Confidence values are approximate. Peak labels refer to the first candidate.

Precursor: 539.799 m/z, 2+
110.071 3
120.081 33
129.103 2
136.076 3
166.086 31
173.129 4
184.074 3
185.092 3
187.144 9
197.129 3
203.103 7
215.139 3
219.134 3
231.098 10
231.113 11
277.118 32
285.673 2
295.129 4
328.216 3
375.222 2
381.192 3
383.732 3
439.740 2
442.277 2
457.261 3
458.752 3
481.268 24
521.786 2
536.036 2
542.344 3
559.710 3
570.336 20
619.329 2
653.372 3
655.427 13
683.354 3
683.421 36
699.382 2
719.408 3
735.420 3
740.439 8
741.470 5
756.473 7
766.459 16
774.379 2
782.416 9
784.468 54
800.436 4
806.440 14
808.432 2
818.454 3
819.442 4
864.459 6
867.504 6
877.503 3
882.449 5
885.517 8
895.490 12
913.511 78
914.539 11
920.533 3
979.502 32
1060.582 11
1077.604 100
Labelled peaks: 913.511 is b(8), 784.468 is b(7), 683.421 is b(6), 120.081 is Imm-F, 277.118 is y(2)-H2O, 166.086 is y(1), 570.336 is b(5), 766.459 is b(7)-H2O, 655.427 is a(6), 231.098 is internal TE, 187.144 is a(2), 885.517 is a(8), 203.103 is internal TE-CO, 756.473 is a(7), 864.459 is y(7), 295.129 is y(2), 542.344 is a(5), 215.139 is b(2), 457.261 is b(8)++, 383.732 is b(7)-H2O++, 197.129 is b(2)-H2O, 285.673 is b(5)++, 442.277 is b(4)
Rank 1: TLRAQLTEF
Match confidence: 99%
PTMs: none
Formula: C48H79N13O15
Theoretical neutral mass: 1077.5819 Da
Explained intensity: 54%
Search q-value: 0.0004
Protein's organism: Homo sapiens
Observed mass: 1077.583 Da
Residues the ladder does not order: T1-L2, R3-A4

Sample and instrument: The sample material stems from Homo sapiens. Sample conditions: material: primary tumor tissue (colon); clinical group: colorectal adenocarcinoma; extract: HLA class I peptides (W6/32 immunoprecipitation). Enzyme: none (no digestion step). Note that the instrument was Orbitrap Ascend.